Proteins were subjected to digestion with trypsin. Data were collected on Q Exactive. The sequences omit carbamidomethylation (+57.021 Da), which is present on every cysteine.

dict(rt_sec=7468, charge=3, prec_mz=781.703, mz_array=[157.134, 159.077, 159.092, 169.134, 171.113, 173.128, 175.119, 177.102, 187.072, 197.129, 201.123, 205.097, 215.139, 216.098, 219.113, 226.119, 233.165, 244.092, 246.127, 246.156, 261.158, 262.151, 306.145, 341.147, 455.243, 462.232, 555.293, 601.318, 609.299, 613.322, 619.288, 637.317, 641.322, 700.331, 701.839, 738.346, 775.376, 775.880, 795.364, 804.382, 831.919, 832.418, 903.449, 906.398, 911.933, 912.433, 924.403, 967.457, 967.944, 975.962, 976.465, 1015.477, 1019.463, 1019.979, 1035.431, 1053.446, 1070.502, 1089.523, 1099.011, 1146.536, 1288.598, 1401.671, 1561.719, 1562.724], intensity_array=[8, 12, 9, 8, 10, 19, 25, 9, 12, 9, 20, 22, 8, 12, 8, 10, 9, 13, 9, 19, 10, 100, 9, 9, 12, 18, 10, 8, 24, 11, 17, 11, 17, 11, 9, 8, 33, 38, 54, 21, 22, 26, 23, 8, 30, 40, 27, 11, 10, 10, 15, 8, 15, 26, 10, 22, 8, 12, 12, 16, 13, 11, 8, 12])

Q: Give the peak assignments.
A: 175.119 y1 | 262.151 y2 | 637.317 y10 2+ | 701.839 y11 2+ | 775.376 y12 2+ | 831.919 y13 2+ | 911.933 y14 2+ | 975.962 y15 2+ | 205.097 b2 | 306.145 b3 | 967.457 y15-NH3 2+ | 177.102 a2 | 775.880 y12 2+ M+1 | 832.418 y13 2+ M+1 | 912.433 y14 2+ M+1 | 976.465 y15 2+ M+1

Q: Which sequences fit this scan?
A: FGTSQCIFEYVYFARPDSR 99%
Probable second peptide in the scan: AFVHWYVGEGM[+15.9949]EEGEFSEAR [z=3] - 219.113 b2 | 246.156 y2 | 455.243 b4 | 462.232 y4 | 609.299 y5 | 641.322 b5 | 738.346 y6 | 795.364 y7 | 804.382 b6 | 903.449 b7 | 924.403 y8 | 1053.446 y9 | 1146.536 b10